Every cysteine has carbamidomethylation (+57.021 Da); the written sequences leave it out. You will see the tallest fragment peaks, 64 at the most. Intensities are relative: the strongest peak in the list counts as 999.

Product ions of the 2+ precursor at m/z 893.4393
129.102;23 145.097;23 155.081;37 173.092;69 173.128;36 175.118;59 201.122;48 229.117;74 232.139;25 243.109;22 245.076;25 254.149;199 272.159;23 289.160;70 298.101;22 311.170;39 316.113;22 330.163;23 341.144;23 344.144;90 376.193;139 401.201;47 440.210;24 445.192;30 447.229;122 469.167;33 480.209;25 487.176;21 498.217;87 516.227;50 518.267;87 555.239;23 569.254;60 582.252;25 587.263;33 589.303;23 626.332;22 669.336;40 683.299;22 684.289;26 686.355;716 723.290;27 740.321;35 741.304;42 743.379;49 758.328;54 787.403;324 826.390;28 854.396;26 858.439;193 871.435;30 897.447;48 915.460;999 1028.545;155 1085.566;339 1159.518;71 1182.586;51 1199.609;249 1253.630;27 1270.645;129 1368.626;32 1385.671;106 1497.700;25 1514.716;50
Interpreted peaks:
m/z 175.118: y1 +R
m/z 232.139: y2 +G
m/z 289.160: y3 +G
m/z 376.193: y4 +S
m/z 447.229: y5 +A
m/z 518.267: y6 +A
m/z 787.403: y9 +APT
m/z 858.439: y10 +A
m/z 915.460: y11 +G
m/z 1028.545: y12 +L
m/z 1085.566: y13 +G
m/z 1199.609: y14 +N
m/z 1270.645: y15 +A
m/z 1385.671: y16 +D
m/z 1514.716: y17 +E
m/z 173.092: b2 +AT
m/z 272.159: b3 +V
m/z 401.201: b4 +E
m/z 516.227: b5 +D
m/z 587.263: b6 +A
m/z 758.328: b8 +NG
m/z 1497.700: b17
m/z 897.447: y11-H2O
m/z 1182.586: y14-NH3
m/z 155.081: b2-H2O
m/z 254.149: b3-H2O
m/z 498.217: b5-H2O
m/z 569.254: b6-H2O
m/z 683.299: b7-H2O
m/z 740.321: b8-H2O
m/z 741.304: b8-NH3
m/z 145.097: a2
m/z 173.128: TV-CO internal
m/z 201.122: TV internal
m/z 229.117: VE internal
m/z 243.109: ANG internal
m/z 245.076: ED internal
m/z 298.101: EDA-H2O internal
m/z 316.113: EDA internal
m/z 330.163: TVE internal
m/z 344.144: VED internal
m/z 445.192: TVED internal
Suggested sequence: ATVEDANGLGAAPTAASGGR
Confidence: high, 99%
Modified residues: none
Molecular formula: C72H120N24O29
Theoretical neutral mass: 1784.8653 Da
Error: -0.7 ppm
Matched intensity: 76%
Cleavages seen: 16 of 19
Protein: Uncharacterized protein (PTTT1_LOCUS9472, A0A8J9TG14)
Taxon: Phaeodactylum tricornutum
Measured neutral mass: 1784.864 Da

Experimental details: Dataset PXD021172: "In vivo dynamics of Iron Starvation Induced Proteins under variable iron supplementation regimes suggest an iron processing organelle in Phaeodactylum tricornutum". Material from Phaeodactylum tricornutum was analysed. Conditions of this sample: material: cells. Cleavage enzyme: trypsin. Mass spectrometer used: Q Exactive Plus.